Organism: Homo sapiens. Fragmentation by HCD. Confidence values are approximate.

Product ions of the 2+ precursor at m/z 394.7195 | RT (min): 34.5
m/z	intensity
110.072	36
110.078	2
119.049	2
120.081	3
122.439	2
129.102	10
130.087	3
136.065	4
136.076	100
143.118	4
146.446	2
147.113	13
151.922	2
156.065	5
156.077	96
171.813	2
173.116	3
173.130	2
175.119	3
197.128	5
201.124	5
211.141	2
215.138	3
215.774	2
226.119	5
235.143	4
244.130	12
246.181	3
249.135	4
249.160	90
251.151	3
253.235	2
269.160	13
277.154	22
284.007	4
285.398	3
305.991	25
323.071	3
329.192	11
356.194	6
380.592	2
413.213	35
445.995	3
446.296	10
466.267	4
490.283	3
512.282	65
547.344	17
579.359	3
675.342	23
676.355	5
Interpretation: LYVGSLH, 99%
Mods: none; Monoisotopic mass: 787.4228 Da; Error: +2.0 ppm; Stretches of unproven order: none
Peaks accounted for:
110.072	36	imm(H)
110.078	2	none
119.049	2	none
120.081	3	none
122.439	2	none
129.102	10	none
130.087	3	none
136.065	4	none
136.076	100	imm(Y)
143.118	4	none
146.446	2	none
147.113	13	none
151.922	2	none
156.065	5	none
156.077	96	y1+
171.813	2	none
173.116	3	none
173.130	2	int SL-CO
175.119	3	none
197.128	5	none
201.124	5	int SL
211.141	2	none
215.138	3	none
215.774	2	none
226.119	5	int VGS-H2O
235.143	4	none
244.130	12	int VGS
246.181	3	none
249.135	4	none
249.160	90	a2+
251.151	3	y2-H2O+
253.235	2	none
269.160	13	y2+
277.154	22	b2+
284.007	4	none
285.398	3	none
305.991	25	none
323.071	3	none
329.192	11	none
356.194	6	y3+
380.592	2	none
413.213	35	y4+
445.995	3	none
446.296	10	none
466.267	4	none
490.283	3	none
512.282	65	y5+
547.344	17	none
579.359	3	none
675.342	23	y6+
676.355	5	none